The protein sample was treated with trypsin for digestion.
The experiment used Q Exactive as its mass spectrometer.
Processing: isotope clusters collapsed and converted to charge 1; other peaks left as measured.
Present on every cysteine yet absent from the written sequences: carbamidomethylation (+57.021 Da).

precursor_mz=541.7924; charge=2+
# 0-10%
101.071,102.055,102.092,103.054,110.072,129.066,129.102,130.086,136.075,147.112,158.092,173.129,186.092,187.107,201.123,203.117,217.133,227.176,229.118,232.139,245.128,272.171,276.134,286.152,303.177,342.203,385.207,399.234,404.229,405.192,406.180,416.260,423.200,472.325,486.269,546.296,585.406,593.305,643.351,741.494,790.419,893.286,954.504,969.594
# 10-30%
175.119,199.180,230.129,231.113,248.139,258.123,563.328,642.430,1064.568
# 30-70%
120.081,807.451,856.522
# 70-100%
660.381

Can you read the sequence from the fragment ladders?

The precursor at m/z 541.7924, charge 2+, has a neutral mass of 1081.570 Da.

From a start of water plus a proton (19.018), the y ions read from the C-terminal end:
y1 175.119: +156.101 = R
y2 303.177: +128.058 = Q
y3 416.260: +113.083 = L/I
y4 563.328: +147.068 = F
y5 660.381: +97.053 = P
y6 807.451: +147.070 = F
Spacing between the final y ion and MH+: 275.13 = a gap consistent with F + Q, or K + M(+15.99)

b series, reading in from the N-terminus, initial value a proton (1.007):
b2 276.134: +275.127 = a gap consistent with F + Q, or K + M(+15.99)
b3 423.200: +147.066 = F

The steps fix <gap 275.127>FPFLQR, where a mass stands for residues that they leave open. Leu and Ile weigh the same, so both are written L.

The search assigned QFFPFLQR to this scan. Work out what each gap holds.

The gap of 275.127 is QF, calculated 275.127.
Its calculated mass is 1081.571 Da, and the precursor gives 1081.570.

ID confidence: high
Marked peaks: 101.071: a1, 120.081: imm. F, 158.092: y1-NH3, 175.119: y1, 217.133: int(FP-CO), 245.128: int(FP), 248.139: a2, 258.123: b2-H2O, 276.134: b2, 286.152: y2-NH3, 303.177: y2, 399.234: y3-NH3, 404.229: y6 2+, 405.192: b3-H2O, 406.180: b3-NH3, 416.260: y3, 423.200: b3, 486.269: int(PFLQ), 563.328: y4, 643.351: y5-NH3, 660.381: y5, 790.419: y6-NH3, 807.451: y6